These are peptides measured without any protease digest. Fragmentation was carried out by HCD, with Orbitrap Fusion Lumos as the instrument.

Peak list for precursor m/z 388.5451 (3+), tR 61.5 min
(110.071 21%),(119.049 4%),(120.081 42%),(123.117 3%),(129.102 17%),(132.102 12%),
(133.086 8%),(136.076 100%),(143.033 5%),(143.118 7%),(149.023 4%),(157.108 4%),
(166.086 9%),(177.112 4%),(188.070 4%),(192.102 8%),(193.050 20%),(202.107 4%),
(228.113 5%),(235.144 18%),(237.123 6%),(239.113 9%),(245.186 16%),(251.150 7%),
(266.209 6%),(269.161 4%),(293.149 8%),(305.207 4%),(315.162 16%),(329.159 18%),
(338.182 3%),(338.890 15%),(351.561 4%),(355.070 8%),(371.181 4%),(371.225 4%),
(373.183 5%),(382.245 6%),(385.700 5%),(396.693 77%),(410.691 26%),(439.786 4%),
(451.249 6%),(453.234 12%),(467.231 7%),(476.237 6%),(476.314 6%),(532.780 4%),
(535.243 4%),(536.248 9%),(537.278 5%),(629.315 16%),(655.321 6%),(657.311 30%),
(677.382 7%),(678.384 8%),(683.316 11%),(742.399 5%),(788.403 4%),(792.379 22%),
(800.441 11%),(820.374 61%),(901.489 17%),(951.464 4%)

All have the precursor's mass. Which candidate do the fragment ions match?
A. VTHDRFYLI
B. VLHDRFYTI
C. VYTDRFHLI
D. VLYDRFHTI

VYTDRFHLI, candidate C. Matching the b and y ions to the spectrum gives 4 for A, 4 for B, 7 for C and 5 for D.

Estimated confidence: very high, 99%
Fragment ions: immonium Y at 136.076, immonium F at 120.081, immonium H at 110.071, a2 at 235.144, y7 at 901.489, y2 at 245.186, y1 at 132.102, y6 at 800.441, internal-YTDR at 536.248, y7^2 at 451.249, y3 at 382.245, internal-TDR at 373.183, y8^2 at 532.780